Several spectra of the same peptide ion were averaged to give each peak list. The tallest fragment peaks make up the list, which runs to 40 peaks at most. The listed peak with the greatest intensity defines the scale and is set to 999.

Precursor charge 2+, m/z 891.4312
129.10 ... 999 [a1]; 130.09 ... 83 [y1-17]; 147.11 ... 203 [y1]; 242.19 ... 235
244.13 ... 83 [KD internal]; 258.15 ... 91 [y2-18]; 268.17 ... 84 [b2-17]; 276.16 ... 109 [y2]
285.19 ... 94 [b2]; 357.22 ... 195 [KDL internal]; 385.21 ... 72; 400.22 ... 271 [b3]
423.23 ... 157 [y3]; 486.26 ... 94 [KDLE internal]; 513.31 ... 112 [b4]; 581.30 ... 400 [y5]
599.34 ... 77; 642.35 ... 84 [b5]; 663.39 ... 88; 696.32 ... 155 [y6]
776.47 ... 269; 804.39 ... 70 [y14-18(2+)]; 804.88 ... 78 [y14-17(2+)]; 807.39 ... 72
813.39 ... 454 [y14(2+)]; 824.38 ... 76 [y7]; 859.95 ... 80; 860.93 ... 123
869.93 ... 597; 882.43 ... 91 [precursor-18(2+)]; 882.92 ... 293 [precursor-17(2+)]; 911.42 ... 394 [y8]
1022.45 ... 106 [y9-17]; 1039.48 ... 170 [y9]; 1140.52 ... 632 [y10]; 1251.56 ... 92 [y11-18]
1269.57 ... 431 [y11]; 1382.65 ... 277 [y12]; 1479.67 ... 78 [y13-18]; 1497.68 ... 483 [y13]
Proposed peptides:
  [Carbamyl]-LKDLETQSQDGTFEK, probability 0.80
  LK[Carbamyl]DLETQSQDGTFEK, probability 0.15
Same sequence; the site is what is uncertain.

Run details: The analysed material came from Escherichia coli. Acquired with HCD fragmentation.